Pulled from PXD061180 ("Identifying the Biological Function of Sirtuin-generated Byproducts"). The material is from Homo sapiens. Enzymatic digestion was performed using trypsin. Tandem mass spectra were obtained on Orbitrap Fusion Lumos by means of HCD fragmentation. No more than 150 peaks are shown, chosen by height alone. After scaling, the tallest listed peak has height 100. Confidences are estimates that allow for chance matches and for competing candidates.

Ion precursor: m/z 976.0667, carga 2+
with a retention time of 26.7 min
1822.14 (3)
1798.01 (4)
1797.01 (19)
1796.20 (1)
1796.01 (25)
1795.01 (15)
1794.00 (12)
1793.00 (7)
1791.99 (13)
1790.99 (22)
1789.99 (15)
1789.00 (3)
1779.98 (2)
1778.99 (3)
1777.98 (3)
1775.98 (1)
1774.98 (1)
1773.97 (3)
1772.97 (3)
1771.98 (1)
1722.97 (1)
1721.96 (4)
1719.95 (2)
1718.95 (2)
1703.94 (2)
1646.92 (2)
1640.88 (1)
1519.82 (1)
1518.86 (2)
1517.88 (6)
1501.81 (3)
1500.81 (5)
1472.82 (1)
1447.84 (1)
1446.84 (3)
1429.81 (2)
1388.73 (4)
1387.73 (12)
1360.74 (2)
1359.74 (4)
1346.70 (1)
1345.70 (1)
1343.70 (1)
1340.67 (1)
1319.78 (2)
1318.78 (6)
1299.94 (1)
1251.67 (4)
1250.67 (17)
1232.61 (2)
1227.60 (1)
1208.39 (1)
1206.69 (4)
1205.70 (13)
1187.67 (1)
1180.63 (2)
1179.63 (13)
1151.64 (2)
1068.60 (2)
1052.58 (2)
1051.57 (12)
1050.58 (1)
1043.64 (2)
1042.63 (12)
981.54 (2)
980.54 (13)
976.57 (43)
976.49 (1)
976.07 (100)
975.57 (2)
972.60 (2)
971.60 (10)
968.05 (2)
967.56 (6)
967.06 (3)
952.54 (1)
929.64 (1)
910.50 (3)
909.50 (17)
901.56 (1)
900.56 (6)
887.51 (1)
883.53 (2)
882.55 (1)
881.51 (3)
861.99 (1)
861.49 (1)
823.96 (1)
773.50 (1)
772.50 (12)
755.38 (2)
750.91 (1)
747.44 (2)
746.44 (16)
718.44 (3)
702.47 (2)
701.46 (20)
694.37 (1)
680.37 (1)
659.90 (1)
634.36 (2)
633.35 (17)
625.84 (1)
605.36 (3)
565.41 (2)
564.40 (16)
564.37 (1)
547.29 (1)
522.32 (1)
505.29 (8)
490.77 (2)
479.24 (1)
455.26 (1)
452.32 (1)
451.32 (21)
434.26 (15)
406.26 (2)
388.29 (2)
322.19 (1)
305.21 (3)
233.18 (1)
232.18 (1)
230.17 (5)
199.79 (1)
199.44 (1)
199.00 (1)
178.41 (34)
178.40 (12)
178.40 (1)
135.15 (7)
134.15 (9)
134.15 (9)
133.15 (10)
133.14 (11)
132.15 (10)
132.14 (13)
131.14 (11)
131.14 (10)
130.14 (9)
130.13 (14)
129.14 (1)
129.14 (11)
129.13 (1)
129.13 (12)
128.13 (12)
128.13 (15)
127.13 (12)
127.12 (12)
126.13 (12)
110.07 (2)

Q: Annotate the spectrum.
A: y1 +K(tmtpro) (451.32), y2 +L (564.40), y3 +H (701.46), y4 +A (772.50), y5 +Q (900.56), y6 +A (971.60), y7 +A (1042.63), y8 +Y (1205.70), y9 +L (1318.78), y9²⁺ (659.90), y10 +Q (1446.84), y11 +A (1517.88), b1 +(tmtpro)-E (434.26), b2 +A (505.29), b3 +Q (633.35), b4 +L (746.44), b5 +Y (909.50), b6 +A (980.54), b7 +A (1051.57), b8 +Q (1179.63), b9 +A (1250.67), b10 +H (1387.73), b10²⁺ (694.37), b11 +L (1500.81), b11²⁺ (750.91), y5-NH3 (883.53), y10-NH3 (1429.81), a1 (406.26), a3 (605.36), a4 (718.44), a5 (881.51), a6 (952.54), a8 (1151.64), a10 (1359.74), a11 (1472.82), precursor-H2O²⁺ (967.06), precursor-NH3²⁺ (967.56), precursor²⁺ (976.07), int AHL (322.19), immonium H (110.07), whole tag (305.21), tag reporter (126.13), tag reporter (127.12), tag reporter (127.13), tag reporter (128.13), tag reporter (128.13), tag reporter (129.13), tag reporter (129.13), tag reporter (129.14), tag reporter (129.14), tag reporter (130.13), tag reporter (130.14), tag reporter (131.14), tag reporter (131.14), tag reporter (132.14), tag reporter (132.15), tag reporter (133.14), tag reporter (133.15), tag reporter (134.15), tag reporter (134.15), tag reporter (135.15), y1 isotope (452.32), y2 isotope (565.41), b3 isotope (634.36), y3 isotope (702.47), b4 isotope (747.44), y4 isotope (773.50), y5 isotope (901.56), b5 isotope (910.50), precursor-NH3²⁺ isotope (968.05), y6 isotope (972.60), precursor²⁺ isotope (976.57), b6 isotope (981.54), y7 isotope (1043.64), b7 isotope (1052.58), b8 isotope (1180.63), y8 isotope (1206.69), b9 isotope (1251.67), y9 isotope (1319.78), a10 isotope (1360.74), b10 isotope (1388.73), y10 isotope (1447.84), b11 isotope (1501.81)

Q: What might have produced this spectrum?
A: (tmtpro)-EAQLYAAQAHLK(tmtpro)
Posterior probability: 99%

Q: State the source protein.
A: Nuclear autoantigenic sperm protein (NASP, P49321), residues 536 to 547.

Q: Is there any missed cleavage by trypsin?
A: No, none.

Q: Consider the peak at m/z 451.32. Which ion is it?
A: m/z: 451.32 | Ion: y1 | Description: the last residue (K), charge 1+